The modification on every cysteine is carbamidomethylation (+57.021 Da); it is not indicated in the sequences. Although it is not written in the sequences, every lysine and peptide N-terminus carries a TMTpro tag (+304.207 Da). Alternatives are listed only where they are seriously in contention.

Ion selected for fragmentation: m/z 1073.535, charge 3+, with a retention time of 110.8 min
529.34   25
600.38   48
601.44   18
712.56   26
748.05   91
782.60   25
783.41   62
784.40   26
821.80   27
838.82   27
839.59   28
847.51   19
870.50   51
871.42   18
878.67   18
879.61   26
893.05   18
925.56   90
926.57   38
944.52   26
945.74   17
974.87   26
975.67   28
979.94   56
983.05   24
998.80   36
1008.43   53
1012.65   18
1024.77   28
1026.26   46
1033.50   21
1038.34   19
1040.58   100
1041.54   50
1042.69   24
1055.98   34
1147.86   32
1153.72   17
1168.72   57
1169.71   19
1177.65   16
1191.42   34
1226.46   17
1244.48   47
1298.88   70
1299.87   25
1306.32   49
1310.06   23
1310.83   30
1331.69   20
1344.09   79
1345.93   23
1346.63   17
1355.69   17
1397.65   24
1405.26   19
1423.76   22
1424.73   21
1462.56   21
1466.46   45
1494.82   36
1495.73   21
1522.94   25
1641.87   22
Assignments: 529.34 is y4+; 600.38 is y5+; 925.56 is y8+; 1040.58 is y9+; 1168.72 is y10+; 1331.69 is y11+; 1012.65 is y17++; 783.41 is b4+; 870.50 is b5+; 1423.76 is b10+; 712.56 is b10++; 1494.82 is b11+; 1641.87 is b12+; 944.52 is b14++; 1026.26 is b15++; 1147.86 is b17++; 1310.06 is b20++; 1345.93 is b21++; 1466.46 is b23++; 1522.94 is b24++; 1405.26 is y24-H2O++; 1177.65 is b8-H2O+; 601.44 is y5+ iso1; 784.40 is b4+ iso1; 871.42 is b5+ iso1; 926.57 is y8+ iso1; 1041.54 is y9+ iso1; 1169.71 is y10+ iso1; 1424.73 is b10+ iso1; 1495.73 is b11+ iso1
Interpretation: SDYISPLDDLAFDMYQDPEVAQIIR
Est. probability: 0.99
Formula: C138[13C]7H221N31[15N]2O47S | Calculated monoisotopic mass: 3217.5814 Da | Explained intensity: 49% | From protein: Centrosomal protein of 104 kDa (CEP104, O60308) | Location: 191-215 | Protein's organism: Homo sapiens | Neutral mass: 3217.583 Da

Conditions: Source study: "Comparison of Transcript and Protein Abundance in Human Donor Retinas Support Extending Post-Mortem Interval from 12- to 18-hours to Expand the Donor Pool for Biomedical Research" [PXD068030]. The sample comes from Homo sapiens. Conditions of this sample: material: retina (macular punch inferior to fovea); mixed in multiplex: post-mortem interval 12 h and 18 h, 7 donors; fraction: high pH fraction 23% acetonitrile. Digestion protease: trypsin. Acquisition: CID on Orbitrap Eclipse. Fragments were measured at unit resolution, so match them within 0.5 m/z.